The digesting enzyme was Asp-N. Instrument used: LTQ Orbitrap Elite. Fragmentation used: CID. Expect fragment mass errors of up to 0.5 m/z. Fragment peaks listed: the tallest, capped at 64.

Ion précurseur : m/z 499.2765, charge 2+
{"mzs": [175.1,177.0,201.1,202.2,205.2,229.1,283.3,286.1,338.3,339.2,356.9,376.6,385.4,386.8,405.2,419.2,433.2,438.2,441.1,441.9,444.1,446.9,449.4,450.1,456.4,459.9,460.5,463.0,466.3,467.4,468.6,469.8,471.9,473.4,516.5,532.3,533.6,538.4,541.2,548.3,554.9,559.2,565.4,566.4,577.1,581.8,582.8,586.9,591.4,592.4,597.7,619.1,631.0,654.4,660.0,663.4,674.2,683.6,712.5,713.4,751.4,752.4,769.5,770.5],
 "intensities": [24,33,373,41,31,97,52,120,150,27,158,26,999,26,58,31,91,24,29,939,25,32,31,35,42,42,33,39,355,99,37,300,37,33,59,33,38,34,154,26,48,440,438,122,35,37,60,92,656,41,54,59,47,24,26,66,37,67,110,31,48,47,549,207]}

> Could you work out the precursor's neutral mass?
The expression (m/z − 1.00728) × 2 evaluates to 996.538 Da.

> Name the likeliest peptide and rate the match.
DIGFVKYR (0.99)

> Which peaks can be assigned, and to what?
[(175.1, "y1"), (201.1, "a2"), (229.1, "b2"), (286.1, "b3"), (338.3, "y2"), (356.9, "y5²⁺"), (385.4, "y6²⁺"), (405.2, "a4"), (433.2, "b4"), (441.9, "y7²⁺"), (466.3, "y3"), (467.4, "y3+i"), (532.3, "b5"), (565.4, "y4"), (566.4, "y4+i"), (712.5, "y5"), (713.4, "y5+i"), (769.5, "y6"), (770.5, "y6+i")]

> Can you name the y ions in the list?
y1, y2, y3, y4, y5, y6 and y7.

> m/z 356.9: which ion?
m/z 356.9 is labelled y5²⁺, which refers to the last 5 residues (FVKYR), charge 2+.